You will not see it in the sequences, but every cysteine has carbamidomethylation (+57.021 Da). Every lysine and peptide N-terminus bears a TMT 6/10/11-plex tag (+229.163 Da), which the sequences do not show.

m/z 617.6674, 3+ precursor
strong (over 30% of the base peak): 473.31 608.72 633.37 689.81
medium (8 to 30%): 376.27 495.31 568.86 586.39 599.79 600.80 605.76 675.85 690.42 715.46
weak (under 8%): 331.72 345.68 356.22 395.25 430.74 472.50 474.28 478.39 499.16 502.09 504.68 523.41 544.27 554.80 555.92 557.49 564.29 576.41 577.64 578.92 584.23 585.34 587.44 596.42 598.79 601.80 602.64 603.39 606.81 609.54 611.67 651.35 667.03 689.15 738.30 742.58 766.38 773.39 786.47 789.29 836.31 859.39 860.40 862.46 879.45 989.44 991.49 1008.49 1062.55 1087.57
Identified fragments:
376.27  y1
430.74  b5²⁺
473.31  y2
474.28  y2 isotope
495.31  b6²⁺
568.86  b7²⁺
586.39  y3
587.44  y3 isotope
633.37  b8²⁺
689.81  b9²⁺
715.46  y4
738.30  b10²⁺
789.29  b4
862.46  y5
989.44  b6
991.49  y6
1062.55  y7
Putative peptide: CYHVAEFELPK
Estimated confidence: 0.99
PTMs: only the fixed ones
Mass error: +0.1 ppm
Bonds covered: 7 of 10
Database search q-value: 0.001
Protein match: Immunoglobulin-binding protein 1 (IGBP1, P78318)
Peptide ends: one end was not made by the enzyme
Order not fixed by the main ion series: C1-V4

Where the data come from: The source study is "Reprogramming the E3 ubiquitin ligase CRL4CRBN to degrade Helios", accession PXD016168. Taxonomy: Homo sapiens. Recorded for this sample: run type: fraction series; strain: Jurkat; material: cells; health: T-cell acute lymphoblastic leukemia cell line; time: 4 hours; tmt channels: vehicle (DMSO) x3, ALV1 1 µM, ALV2 1 µM; fraction: 1. Peptides were generated by digestion with trypsin. Acquisition: CID on Orbitrap Fusion Lumos. Expect fragment mass errors of up to 0.5 m/z.